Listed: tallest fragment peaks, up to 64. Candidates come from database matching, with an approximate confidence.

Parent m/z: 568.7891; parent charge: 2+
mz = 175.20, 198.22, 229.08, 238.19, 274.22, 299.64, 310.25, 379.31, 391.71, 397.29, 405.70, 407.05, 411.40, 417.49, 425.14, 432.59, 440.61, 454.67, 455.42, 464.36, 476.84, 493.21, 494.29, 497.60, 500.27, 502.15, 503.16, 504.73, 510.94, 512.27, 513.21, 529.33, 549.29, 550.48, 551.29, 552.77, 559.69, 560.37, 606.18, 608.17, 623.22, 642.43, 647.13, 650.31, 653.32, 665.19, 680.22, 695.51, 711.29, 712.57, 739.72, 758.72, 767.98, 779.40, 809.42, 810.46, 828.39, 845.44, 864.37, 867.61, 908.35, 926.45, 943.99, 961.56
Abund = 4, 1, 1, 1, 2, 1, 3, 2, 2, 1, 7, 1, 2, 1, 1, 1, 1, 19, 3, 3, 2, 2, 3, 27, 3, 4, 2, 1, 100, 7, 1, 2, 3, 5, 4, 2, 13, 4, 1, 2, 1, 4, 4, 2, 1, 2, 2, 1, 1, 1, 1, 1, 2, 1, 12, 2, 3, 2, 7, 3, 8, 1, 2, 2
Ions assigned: 175.20 = y1, 642.43 = y6, 809.42 = y7, 908.35 = y8, 454.67 = y8^2+, 665.19 = b6, 512.27 = y5-NH3, 310.25 = b3-H2O, 397.29 = b4-H3PO4, 864.37 = b9-H3PO4, 559.69 = parent-H2O^2+, 513.21 = y5-NH3 isotope
Putative peptide: EVVS(+79.97)LGPTVR
Probability correct: 0.99
Mods: phosphorylation on S4 | Monoisotopic mass: 1135.5638 Da | Intensity explained: 26% | Cleavages seen: 5 of 9 | Neutral mass: 1135.564 Da | Residues whose order the peaks leave open: E1-V2, L5-G6, P7-V9

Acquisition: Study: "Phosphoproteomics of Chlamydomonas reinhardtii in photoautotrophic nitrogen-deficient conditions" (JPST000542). Conditions of this sample: organism: Chlamydomonas reinhardtii; material: cells; genotype: wild type; medium: photoautotrophic, nitrogen-deficient, air with 5% CO2. The peptides come from proteins digested with trypsin. Acquisition instrument: LTQ Orbitrap. Fragment m/z values are accurate only to about 0.5.